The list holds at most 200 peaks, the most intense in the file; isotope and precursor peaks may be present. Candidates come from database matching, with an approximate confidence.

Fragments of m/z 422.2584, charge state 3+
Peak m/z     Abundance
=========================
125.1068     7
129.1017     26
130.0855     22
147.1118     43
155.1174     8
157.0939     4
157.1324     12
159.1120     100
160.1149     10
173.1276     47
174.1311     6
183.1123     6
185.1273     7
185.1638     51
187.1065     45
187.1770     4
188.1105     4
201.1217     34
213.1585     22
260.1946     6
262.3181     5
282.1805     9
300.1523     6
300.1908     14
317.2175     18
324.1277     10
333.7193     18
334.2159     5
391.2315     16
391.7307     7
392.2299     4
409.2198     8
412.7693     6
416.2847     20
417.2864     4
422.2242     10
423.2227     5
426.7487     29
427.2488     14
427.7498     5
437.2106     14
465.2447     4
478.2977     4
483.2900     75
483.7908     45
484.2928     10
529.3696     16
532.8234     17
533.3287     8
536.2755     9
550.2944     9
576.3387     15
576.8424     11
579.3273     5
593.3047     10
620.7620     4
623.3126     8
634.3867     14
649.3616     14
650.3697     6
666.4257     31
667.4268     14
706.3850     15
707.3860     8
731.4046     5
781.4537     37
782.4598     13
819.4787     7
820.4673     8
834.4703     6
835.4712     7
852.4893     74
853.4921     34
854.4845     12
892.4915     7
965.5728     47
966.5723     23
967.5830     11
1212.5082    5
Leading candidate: LSVLADHLVGLK
Confidence: 99%
Molecular formula: C58H101N15O16
Theoretical neutral mass: 1263.7551 Da
Precursor mass error: -1.3 ppm
Cleavages seen: 11 of 11
Protein's organism: Caenorhabditis elegans
Neutral mass: 1263.753 Da
Stretches of unproven order: none
Assigned peaks: 147.11 -> y1 | 260.19 -> y2 | 317.22 -> y3 | 159.11 -> y3++ | 416.28 -> y4 | 529.37 -> y5 | 666.43 -> y6 | 333.72 -> y6++ | 781.45 -> y7 | 391.23 -> y7++ | 852.49 -> y8 | 426.75 -> y8++ | 965.57 -> y9 | 483.29 -> y9++ | 532.82 -> y10++ | 576.34 -> y11++ | 201.12 -> b2 | 300.19 -> b3 | 129.10 -> y1-H2O | 130.09 -> y1-NH3 | 834.47 -> y8-H2O | 835.47 -> y8-NH3 | 183.11 -> b2-H2O | 282.18 -> b3-H2O | 173.13 -> a2 | 157.13 -> internal LA-CO | 185.13 -> internal LA | 185.16 -> internal VL-CO | 187.11 -> internal SV | 213.16 -> internal VL | 300.15 -> internal LAD | 324.13 -> internal ADH | 437.21 -> internal LADH | 465.24 -> internal DHLV | 174.13 -> a2 M+1 | 188.11 -> internal SV M+1 | 391.73 -> y7++ M+1 | 392.23 -> y7++ M+2 | 417.29 -> y4 M+1 | 427.25 -> y8++ M+1 | 427.75 -> y8++ M+2 | 483.79 -> y9++ M+1 | 484.29 -> y9++ M+2 | 533.33 -> y10++ M+1 | 576.84 -> y11++ M+1 | 667.43 -> y6 M+1 | 782.46 -> y7 M+1 | 853.49 -> y8 M+1 | 966.57 -> y9 M+1 | 967.58 -> y9 M+2

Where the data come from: Sampled organism(s): Caenorhabditis elegans. Sample details: material: embryos; treatment: heat stress (26 °C); extract: GFP-Trap immunoprecipitation. The proteins were cleaved with trypsin. Instrument used: Orbitrap Exploris 480. Fragmentation used: HCD.